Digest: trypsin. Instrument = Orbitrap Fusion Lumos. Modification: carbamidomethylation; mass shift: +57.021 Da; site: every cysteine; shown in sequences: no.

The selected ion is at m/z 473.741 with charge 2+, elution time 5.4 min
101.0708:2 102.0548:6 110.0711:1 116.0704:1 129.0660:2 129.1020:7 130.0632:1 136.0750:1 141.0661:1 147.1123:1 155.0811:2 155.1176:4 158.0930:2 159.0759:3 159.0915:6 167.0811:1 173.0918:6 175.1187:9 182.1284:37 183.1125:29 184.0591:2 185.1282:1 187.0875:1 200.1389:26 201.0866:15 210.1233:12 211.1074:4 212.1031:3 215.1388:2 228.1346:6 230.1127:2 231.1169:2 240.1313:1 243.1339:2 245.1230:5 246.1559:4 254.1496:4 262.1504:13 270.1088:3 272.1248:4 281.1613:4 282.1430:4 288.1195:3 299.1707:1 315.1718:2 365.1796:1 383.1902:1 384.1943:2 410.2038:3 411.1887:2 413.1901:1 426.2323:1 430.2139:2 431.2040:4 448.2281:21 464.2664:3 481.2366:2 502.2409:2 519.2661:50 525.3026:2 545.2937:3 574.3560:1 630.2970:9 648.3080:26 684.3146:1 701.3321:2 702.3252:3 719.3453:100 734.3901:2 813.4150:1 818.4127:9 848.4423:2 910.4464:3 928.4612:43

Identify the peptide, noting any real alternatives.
{"QVAEAWSR": "near certain, 99%"}

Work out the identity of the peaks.
719.3453 → y6
519.2661 → y4
200.1389 → a2
648.3080 → y5
448.2281 → y3
201.0866 → int AE
262.1504 → y2
210.1233 → b2-H2O
818.4127 → y7
630.2970 → y5-H2O
175.1187 → y1
159.0915 → immonium W
102.0548 → immonium E
173.0918 → int AE-CO
228.1346 → b2
245.1230 → y2-NH3
282.1430 → b3-NH3
272.1248 → int AEA
211.1074 → b2-NH3
431.2040 → y3-NH3
281.1613 → b3-H2O
702.3252 → y6-NH3
410.2038 → b4-H2O
701.3321 → y6-H2O
411.1887 → b4-NH3
502.2409 → y4-NH3
481.2366 → b5-H2O
101.0708 → a1
158.0930 → y1-NH3
430.2139 → y3-H2O
299.1707 → b3

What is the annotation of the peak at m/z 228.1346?
The peak at m/z 228.1346 comes from b2, that is, the first 2 residues (QV), charge 1+.

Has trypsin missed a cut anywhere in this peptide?
The peptide contains none.